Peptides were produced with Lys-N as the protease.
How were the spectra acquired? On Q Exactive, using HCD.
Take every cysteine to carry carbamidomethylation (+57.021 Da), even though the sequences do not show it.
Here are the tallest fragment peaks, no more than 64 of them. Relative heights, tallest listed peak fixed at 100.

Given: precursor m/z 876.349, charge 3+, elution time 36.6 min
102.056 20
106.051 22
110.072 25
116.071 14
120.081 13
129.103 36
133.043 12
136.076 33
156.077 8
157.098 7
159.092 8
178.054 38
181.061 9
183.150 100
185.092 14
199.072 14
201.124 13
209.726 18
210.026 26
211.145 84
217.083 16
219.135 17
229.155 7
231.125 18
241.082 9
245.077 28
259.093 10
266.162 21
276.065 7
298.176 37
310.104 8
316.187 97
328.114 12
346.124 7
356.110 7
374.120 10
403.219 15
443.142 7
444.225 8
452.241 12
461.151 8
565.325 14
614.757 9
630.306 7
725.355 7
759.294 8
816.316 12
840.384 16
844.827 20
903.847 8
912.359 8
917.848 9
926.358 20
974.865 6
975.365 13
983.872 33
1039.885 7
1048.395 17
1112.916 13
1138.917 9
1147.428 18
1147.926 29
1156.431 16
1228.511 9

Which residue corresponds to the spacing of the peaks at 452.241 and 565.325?
Subtraction gives 113.084, which matches the residue mass of leucine or isoleucine (L/I) (113.084).

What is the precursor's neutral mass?
The value is 2626.025 Da, the product of (m/z − 1.00728) and 3.

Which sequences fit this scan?
KHWLCDGTDDCENGYDEESPLS
Confidence: confident, 99%

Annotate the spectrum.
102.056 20 immonium E
106.051 22 y1
110.072 25 immonium H
116.071 14 unknown
120.081 13 unknown
129.103 36 unknown
133.043 12 immonium C(cam)
136.076 33 immonium Y
156.077 8 unknown
157.098 7 internal SP-CO
159.092 8 immonium W
178.054 38 unknown
181.061 9 unknown
183.150 100 internal PL-CO
185.092 14 internal SP
199.072 14 internal TD-H2O
201.124 13 y2-H2O
209.726 18 unknown
210.026 26 unknown
211.145 84 internal PL
217.083 16 internal TD
219.135 17 y2
229.155 7 unknown
231.125 18 unknown
241.082 9 internal EE-H2O
245.077 28 internal DE
259.093 10 internal EE
266.162 21 b2
276.065 7 internal CD
298.176 37 y3-H2O
310.104 8 unknown
316.187 97 y3
328.114 12 internal EES-H2O
346.124 7 internal EES
356.110 7 internal DEE-H2O
374.120 10 internal DEE
403.219 15 y4
443.142 7 unknown
444.225 8 unknown
452.241 12 b3
461.151 8 internal DEES
565.325 14 b4
614.757 9 b10^2
630.306 7 unknown
725.355 7 b5
759.294 8 b12^2
816.316 12 b13^2
840.384 16 b6
844.827 20 b14^2
903.847 8 unknown
912.359 8 unknown
917.848 9 b15-NH3^2
926.358 20 b15^2
974.865 6 b16-H2O^2
975.365 13 b16-NH3^2
983.872 33 b16^2
1039.885 7 b17-NH3^2
1048.395 17 b17^2
1112.916 13 b18^2
1138.917 9 unknown
1147.428 18 b19-H2O^2
1147.926 29 b19-NH3^2
1156.431 16 b19^2
1228.511 9 b10

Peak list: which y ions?
y1, y2, y3 and y4.

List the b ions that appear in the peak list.
b2, b3, b4, b5, b6, b10, b12, b13, b14, b15, b16, b17, b18 and b19.

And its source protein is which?
Ig-like domain-containing protein (A0A1I8JB44), residues 640 to 661; number of other genes with the same peptide: 4.

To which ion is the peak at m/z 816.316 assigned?
mz=816.316; ion=b13^2; description=the first 13 residues (KHWLCDGTDDCEN), charge 2+